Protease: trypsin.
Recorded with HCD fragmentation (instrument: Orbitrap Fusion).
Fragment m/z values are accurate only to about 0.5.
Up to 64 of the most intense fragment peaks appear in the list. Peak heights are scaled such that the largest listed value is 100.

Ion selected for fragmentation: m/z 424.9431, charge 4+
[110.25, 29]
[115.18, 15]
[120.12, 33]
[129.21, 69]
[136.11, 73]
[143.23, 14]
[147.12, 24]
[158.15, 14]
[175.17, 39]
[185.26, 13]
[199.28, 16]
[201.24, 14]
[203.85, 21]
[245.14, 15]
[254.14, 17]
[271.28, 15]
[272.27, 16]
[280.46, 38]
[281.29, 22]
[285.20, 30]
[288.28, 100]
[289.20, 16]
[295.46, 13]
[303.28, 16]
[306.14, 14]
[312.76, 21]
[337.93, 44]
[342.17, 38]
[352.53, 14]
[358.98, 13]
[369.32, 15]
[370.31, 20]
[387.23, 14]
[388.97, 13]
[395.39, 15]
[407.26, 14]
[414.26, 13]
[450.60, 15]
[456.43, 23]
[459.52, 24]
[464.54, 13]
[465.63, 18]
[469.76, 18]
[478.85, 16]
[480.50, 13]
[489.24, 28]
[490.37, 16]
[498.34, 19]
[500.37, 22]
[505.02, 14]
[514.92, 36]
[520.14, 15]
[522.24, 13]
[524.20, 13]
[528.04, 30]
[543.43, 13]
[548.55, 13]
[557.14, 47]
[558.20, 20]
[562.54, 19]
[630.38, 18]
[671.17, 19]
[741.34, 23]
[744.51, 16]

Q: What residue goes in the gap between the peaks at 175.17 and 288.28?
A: Gap 113.11: leucine or isoleucine (L/I), residue mass 113.08.

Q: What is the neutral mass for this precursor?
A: 1695.743 Da = 4 × (m/z − 1.00728).

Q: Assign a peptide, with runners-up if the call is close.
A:
* FHGM(+15.99)YQQDDRDIR (near certain, 99%)

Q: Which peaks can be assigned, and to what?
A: 110.25 is imm(H), 120.12 is imm(F), 136.11 is imm(Y), 143.23 is b2^2+, 158.15 is y1-NH3, 175.17 is y1, 245.14 is b4^2+, 280.46 is y4^2+, 285.20 is b2, 288.28 is y2, 337.93 is y5^2+, 342.17 is b3, 395.39 is y6^2+, 459.52 is y7^2+, 489.24 is b4

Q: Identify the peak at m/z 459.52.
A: You are looking at y7^2+ at m/z 459.52, which corresponds to the last 7 residues (QDDRDIR), charge 2+.

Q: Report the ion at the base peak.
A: The annotation at m/z 288.28 is y2, which stands for the last 2 residues (IR), charge 1+.